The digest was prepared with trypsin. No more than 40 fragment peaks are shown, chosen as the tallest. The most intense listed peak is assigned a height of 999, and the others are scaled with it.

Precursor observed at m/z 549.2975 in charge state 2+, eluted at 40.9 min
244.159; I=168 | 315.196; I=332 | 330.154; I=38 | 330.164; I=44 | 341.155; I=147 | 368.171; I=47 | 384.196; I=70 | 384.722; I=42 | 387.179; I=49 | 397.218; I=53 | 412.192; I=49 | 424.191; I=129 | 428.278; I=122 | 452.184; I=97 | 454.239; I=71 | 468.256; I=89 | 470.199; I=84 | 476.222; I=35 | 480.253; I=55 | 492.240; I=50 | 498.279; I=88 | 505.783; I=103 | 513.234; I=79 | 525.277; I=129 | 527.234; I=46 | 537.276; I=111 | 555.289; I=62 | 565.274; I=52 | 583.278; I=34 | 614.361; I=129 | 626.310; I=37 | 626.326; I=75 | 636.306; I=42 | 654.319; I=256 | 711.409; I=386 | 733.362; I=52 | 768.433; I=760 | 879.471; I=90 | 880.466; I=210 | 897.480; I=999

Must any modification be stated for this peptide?
The answer is no.

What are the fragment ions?
m/z 897.48: y8
m/z 768.43: y7
m/z 711.41: y6
m/z 315.20: y3
m/z 244.16: y2
m/z 614.36: y5
m/z 428.28: y4
m/z 505.78: y9^2
m/z 879.47: y8-H2O
m/z 468.26: int. PWIA
m/z 470.20: int. EGPW
m/z 454.24: int. GPWI
m/z 397.22: int. PWI
m/z 387.18: b4
m/z 330.16: b3
m/z 384.72: y7^2

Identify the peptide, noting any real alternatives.
SLEGPWIAPK - 0.99

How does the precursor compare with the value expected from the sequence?
The theoretical value, m/z 549.3031, yields a relative error of -10.2 ppm.

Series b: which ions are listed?
b3 and b4.

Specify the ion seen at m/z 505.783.
The m/z 505.783 peak is y9^2, meaning the last 9 residues (LEGPWIAPK), charge 2+.

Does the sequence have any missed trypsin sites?
No, none.